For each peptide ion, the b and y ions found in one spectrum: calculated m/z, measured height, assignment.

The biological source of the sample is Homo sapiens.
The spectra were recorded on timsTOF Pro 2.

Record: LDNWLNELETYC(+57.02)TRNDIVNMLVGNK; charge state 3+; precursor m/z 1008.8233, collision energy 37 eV
<peaks>
318.177[45] = y(3)
343.161[38] = b(3)
529.241[80] = b(4)
530.330[33] = y(5)
642.325[42] = b(5)
737.396[30] = y(13)(2+)
756.367[28] = b(6)
775.413[32] = y(7)
817.411[86] = y(14)(2+)
874.482[13] = y(8)
885.410[37] = b(7)
949.467[34] = y(16)(2+)
998.494[18] = b(8)
1013.988[34] = y(17)(2+)
1070.530[52] = y(18)(2+)
1075.994[49] = b(17)(2+)
1102.593[36] = y(10)
1127.537[16] = b(9)
1135.051[40] = y(19)(2+)
1192.073[100] = y(20)(2+)
1228.584[33] = b(10)
1248.615[61] = y(21)(2+)
1398.676[36] = y(23)(2+)
</peaks>

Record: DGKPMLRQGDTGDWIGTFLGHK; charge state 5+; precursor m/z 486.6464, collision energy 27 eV
<peaks>
284.172[57] = y(2)
351.700[100] = y(6)(2+)
454.277[89] = y(4)
587.306[48] = y(10)(2+)
600.296[86] = b(11)(2+)
601.346[53] = y(5)
686.320[45] = b(13)(2+)
702.393[80] = y(6)
759.415[39] = y(7)
872.499[41] = y(8)
</peaks>

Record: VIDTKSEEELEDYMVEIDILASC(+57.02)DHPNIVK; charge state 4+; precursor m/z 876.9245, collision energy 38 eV
<peaks>
328.187[52] = b(3)
516.248[68] = b(9)(2+)
570.361[30] = y(5)
683.861[56] = y(12)(2+)
694.825[67] = b(12)(2+)
741.375[48] = y(13)(2+)
776.357[76] = b(13)(2+)
797.917[57] = y(14)(2+)
822.447[45] = y(7)
862.438[100] = y(15)(2+)
891.411[75] = b(15)(2+)
902.447[78] = b(8)
911.972[76] = y(16)(2+)
955.932[52] = b(16)(2+)
977.492[66] = y(17)(2+)
1031.489[32] = b(9)
1059.024[54] = y(18)(2+)
1116.537[38] = y(19)(2+)
1140.547[51] = y(10)
1144.573[26] = b(10)
1273.616[27] = b(11)
1551.706[47] = b(13)
</peaks>

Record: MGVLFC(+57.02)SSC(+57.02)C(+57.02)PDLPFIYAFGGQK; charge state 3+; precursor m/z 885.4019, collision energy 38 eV
<peaks>
288.138[14] = b(3)
385.695[25] = y(7)(2+)
389.214[26] = y(4)
401.222[15] = b(4)
536.283[9] = y(5)
548.290[13] = b(5)
564.298[100] = y(10)(2+)
607.320[25] = y(6)
620.840[12] = y(11)(2+)
678.353[21] = y(12)(2+)
708.321[15] = b(6)
726.880[14] = y(13)(2+)
770.383[30] = y(7)
795.353[31] = b(7)
806.895[16] = y(14)(2+)
882.385[11] = b(8)
883.467[17] = y(8)
930.426[24] = y(16)(2+)
1030.536[12] = y(9)
1042.416[3] = b(9)
1053.958[10] = y(18)(2+)
1127.492[12] = y(19)(2+)
1127.588[51] = y(10)
1202.446[8] = b(10)
1240.672[12] = y(11)
1414.526[17] = b(12)
1452.752[13] = y(13)
1527.610[12] = b(13)
1612.783[11] = y(14)
</peaks>

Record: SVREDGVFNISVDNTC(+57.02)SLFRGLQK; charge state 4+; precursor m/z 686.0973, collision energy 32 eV
<peaks>
275.171[24] = y(2)
388.255[19] = y(3)
445.277[11] = y(4)
445.722[42] = b(8)(2+)
502.743[24] = b(9)(2+)
559.285[24] = b(10)(2+)
587.278[5] = b(5)
601.378[16] = y(5)
602.801[14] = b(11)(2+)
605.324[41] = y(10)(2+)
644.300[14] = b(6)
662.346[7] = y(11)(2+)
719.859[41] = y(12)(2+)
743.368[100] = b(7)
748.446[2] = y(6)
769.393[37] = y(13)(2+)
812.909[73] = y(14)(2+)
869.451[31] = y(15)(2+)
890.437[9] = b(8)
926.473[47] = y(16)(2+)
948.562[5] = y(8)
1000.007[26] = y(17)(2+)
1004.480[16] = b(9)
1108.593[13] = y(9)
1117.564[15] = b(10)
1204.596[12] = b(11)
</peaks>

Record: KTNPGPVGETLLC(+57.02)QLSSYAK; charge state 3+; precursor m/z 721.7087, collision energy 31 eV
<peaks>
344.193[96] = b(3)
491.254[77] = b(10)(2+)
498.267[97] = b(5)
555.277[55] = y(5)
604.338[90] = b(12)(2+)
642.337[92] = y(11)(2+)
668.361[44] = y(6)
684.353[62] = b(13)(2+)
706.858[36] = y(12)(2+)
748.382[79] = b(14)(2+)
751.410[63] = b(8)
796.420[48] = y(7)
880.452[60] = b(9)
910.467[86] = y(17)(2+)
956.451[100] = y(8)
981.500[66] = b(10)
1069.535[53] = y(9)
1094.584[30] = b(11)
1182.619[95] = y(10)
1207.668[40] = b(12)
</peaks>

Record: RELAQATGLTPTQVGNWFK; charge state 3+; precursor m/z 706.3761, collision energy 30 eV
<peaks>
294.181[21] = y(2)
385.711[33] = b(7)(2+)
414.222[32] = b(8)(2+)
439.730[9] = y(7)(2+)
470.272[24] = b(4)
470.764[48] = b(9)(2+)
480.261[19] = y(3)
521.288[87] = b(10)(2+)
538.780[100] = y(9)(2+)
569.814[54] = b(11)(2+)
589.304[46] = y(10)(2+)
598.331[17] = b(5)
620.338[38] = b(12)(2+)
645.846[29] = y(11)(2+)
651.325[33] = y(5)
669.368[27] = b(6)
684.367[42] = b(13)(2+)
733.902[52] = b(14)(2+)
750.393[18] = y(6)
770.416[32] = b(7)
819.434[23] = b(16)(2+)
827.437[33] = b(8)
878.452[8] = y(7)
940.521[32] = b(9)
979.500[19] = y(8)
1041.569[23] = b(10)
1076.552[41] = y(9)
1177.600[24] = y(10)
1239.669[8] = b(12)
1347.706[32] = y(12)
</peaks>